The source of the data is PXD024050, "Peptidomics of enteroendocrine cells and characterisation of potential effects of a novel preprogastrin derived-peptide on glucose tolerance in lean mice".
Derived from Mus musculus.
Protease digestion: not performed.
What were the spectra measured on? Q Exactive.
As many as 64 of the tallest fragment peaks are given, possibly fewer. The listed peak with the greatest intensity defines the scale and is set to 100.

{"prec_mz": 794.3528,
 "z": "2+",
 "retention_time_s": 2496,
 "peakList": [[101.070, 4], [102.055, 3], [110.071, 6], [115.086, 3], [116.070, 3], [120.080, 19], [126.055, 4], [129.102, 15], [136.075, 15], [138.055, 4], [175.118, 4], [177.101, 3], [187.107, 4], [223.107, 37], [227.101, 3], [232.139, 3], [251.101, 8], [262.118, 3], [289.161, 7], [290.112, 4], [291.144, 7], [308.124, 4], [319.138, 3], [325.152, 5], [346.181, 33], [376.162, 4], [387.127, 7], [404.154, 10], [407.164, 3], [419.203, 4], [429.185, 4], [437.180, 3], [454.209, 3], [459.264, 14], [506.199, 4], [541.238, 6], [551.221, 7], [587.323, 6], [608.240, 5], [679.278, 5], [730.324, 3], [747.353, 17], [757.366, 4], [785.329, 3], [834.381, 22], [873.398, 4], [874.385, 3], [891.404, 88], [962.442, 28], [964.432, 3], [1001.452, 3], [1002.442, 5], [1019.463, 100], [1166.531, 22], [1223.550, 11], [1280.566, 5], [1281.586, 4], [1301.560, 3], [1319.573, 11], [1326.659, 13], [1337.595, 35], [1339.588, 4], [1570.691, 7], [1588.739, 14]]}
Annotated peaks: 101.070 (Q immonium) | 120.080 (F immonium) | 136.075 (Y immonium) | 175.118 (y1) | 223.107 (a2) | 232.139 (y2) | 251.101 (b2) | 262.118 (int GGF) | 289.161 (y3) | 290.112 (b3-H2O) | 308.124 (b3) | 319.138 (int GGGF) | 346.181 (y4) | 404.154 (b5-H2O) | 459.264 (y5) | 551.221 (b6-H2O) | 587.323 (y6) | 608.240 (b7-H2O) | 679.278 (b8-H2O) | 730.324 (y7-NH3) | 747.353 (y7) | 834.381 (y8) | 873.398 (y9-H2O) | 874.385 (y9-NH3) | 891.404 (y9) | 962.442 (y10) | 1001.452 (y11-H2O) | 1002.442 (y11-NH3) | 1019.463 (y11) | 1166.531 (y12) | 1223.550 (y13) | 1280.566 (y14) | 1319.573 (y15-H2O) | 1337.595 (y15)
Peptide: SYGGGFGAGSC(+57.02)QLGGGR
Probability correct: 0.99
Theoretical neutral mass: 1586.6896 Da; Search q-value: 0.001; Protein match: Keratin, type I cytoskeletal 13 (Krt13, P08730); Location: 11-27; Neutral mass: 1586.691 Da